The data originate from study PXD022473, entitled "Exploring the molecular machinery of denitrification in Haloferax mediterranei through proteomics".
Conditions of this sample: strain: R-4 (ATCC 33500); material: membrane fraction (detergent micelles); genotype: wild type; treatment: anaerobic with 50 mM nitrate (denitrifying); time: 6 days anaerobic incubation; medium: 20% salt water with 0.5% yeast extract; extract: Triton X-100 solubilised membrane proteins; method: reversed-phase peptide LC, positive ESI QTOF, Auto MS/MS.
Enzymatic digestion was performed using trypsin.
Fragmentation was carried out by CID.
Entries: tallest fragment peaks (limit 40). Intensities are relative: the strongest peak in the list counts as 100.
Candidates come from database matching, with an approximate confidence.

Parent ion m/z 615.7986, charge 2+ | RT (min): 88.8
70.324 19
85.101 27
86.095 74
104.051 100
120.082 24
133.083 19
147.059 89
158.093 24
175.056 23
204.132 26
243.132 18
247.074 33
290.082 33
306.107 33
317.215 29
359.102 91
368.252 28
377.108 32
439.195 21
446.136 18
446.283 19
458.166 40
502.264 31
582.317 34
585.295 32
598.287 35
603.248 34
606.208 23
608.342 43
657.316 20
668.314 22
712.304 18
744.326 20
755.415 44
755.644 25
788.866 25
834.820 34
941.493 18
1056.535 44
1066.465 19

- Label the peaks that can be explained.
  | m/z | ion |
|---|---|
| 204.132 | y2 |
| 317.215 | y3 |
| 608.342 | y5 |
| 755.415 | y6 |
| 941.493 | y8 |
| 1056.535 | y9 |
| 175.056 | b1 |
| 290.082 | b2 |
| 377.108 | b3 |
| 359.102 | b3-H2O |
| 458.166 | b4-H2O |
| 1066.465 | b9-H2O |
| 147.059 | a1 |
| 439.195 | int(FYQ) |
| 86.095 | imm L/I |
| 104.051 | imm M |
| 120.082 | imm F |

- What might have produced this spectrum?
  1. (carb)-MDSVFYQLGK: strong, 90%

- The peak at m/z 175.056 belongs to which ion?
  The identity of the m/z 175.056 peak is b1: the first residue (M), charge 1+.